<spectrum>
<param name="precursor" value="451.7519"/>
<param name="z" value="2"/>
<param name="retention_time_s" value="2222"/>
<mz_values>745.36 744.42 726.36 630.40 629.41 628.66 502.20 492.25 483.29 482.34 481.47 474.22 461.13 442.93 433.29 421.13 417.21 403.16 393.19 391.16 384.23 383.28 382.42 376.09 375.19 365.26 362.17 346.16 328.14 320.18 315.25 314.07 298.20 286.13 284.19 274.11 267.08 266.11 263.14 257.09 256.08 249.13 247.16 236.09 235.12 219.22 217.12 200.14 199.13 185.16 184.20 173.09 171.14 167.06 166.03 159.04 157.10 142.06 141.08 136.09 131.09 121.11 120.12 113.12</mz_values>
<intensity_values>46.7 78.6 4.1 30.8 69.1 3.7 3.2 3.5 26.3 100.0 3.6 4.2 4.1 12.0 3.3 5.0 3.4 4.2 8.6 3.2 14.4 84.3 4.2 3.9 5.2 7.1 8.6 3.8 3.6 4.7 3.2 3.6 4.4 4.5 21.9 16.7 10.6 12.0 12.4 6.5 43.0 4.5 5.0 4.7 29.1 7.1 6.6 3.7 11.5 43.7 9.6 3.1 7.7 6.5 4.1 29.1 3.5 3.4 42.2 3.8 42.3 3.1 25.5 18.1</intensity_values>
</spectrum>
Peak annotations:
- 185.16: y_1
- 284.19: y_2
- 383.28: y_3
- 482.34: y_4
- 629.41: y_5
- 744.42: y_6
- 159.04: b_2
- 274.11: b_3
- 421.13: b_4
- 266.11: y_2-H2O
- 365.26: y_3-H2O
- 726.36: y_6-H2O
- 141.08: b_2-H2O
- 256.08: b_3-H2O
- 403.16: b_4-H2O
- 502.20: b_5-H2O
- 131.09: a_2
- 393.19: a_4
- 492.25: a_5
- 442.93: p-H2O^2
- 120.12: Imm-F
- 384.23: y_3 M+1
- 483.29: y_4 M+1
- 630.40: y_5 M+1
- 745.36: y_6 M+1
Suggested sequence: GTDFVVVR[Label:13C(6)15N(4)]
Conf.: 0.99
Elemental formula: C34[13C]6H65N7[15N]4O12; Error: -0.5 ppm; Explained intensity: 76%; From protein: 3-isopropylmalate dehydrogenase (LEU2, P04173); Location: 129-136; Neutral mass: 901.489 Da

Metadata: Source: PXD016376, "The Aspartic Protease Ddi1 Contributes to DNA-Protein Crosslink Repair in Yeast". Organism: Saccharomyces cerevisiae. Chromatin pellets in 8 M urea, reduced/alkylated, Benzonase plus LysC then trypsin digestion, C18 desalting; 50 cm C18 nano-LC (nLC1000) on Orbitrap Fusion, HCD/EThcD fragmentation, ion-trap MS/MS, SILAC quantification. The sample: material: chromatin fraction. Digestion protease: trypsin. Acquisition details: instrument Orbitrap Fusion, fragmentation HCD. MS2 resolution: low (0.5 m/z tolerance).